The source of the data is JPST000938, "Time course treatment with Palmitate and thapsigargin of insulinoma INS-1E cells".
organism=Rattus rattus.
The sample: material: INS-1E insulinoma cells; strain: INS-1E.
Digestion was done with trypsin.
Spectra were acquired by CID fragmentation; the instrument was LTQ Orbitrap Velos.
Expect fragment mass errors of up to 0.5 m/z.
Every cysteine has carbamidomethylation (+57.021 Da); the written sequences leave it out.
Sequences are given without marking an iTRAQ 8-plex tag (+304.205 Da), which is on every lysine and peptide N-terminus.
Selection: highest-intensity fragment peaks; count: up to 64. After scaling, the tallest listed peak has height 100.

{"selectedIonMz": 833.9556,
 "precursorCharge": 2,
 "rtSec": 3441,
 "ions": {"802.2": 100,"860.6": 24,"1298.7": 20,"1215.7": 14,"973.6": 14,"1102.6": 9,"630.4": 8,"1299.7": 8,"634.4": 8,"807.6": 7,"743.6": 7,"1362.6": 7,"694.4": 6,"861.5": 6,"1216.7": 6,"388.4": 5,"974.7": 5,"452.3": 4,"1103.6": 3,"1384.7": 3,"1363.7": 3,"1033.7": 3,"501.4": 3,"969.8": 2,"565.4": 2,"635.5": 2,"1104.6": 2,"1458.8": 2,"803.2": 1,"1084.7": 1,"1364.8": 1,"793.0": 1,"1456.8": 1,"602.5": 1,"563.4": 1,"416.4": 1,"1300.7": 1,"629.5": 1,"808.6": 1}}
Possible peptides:
1. M[+15.9949]LELPEAFLAGR (almost certain, 99%)
Mods: oxidation on M1
Share of listed intensity explained: 39%
Bonds covered: 7 of 11
Neutral mass: 1665.897 Da
Order not fixed by the main ion series: P5-E6, L9-R12
Peak annotations: y8 at 860.6, y11 at 1215.7, y9 at 973.6, y10 at 1102.6, y6 at 634.4, b4 at 807.6, b3 at 694.4, y8 M+1 at 861.5, y11 M+1 at 1216.7, y9 M+1 at 974.7, b1 at 452.3, y10 M+1 at 1103.6, b6 at 1033.7, b2 at 565.4, y6 M+1 at 635.5, y10-H2O at 1084.7, y5 at 563.4, y4 at 416.4, b4 M+1 at 808.6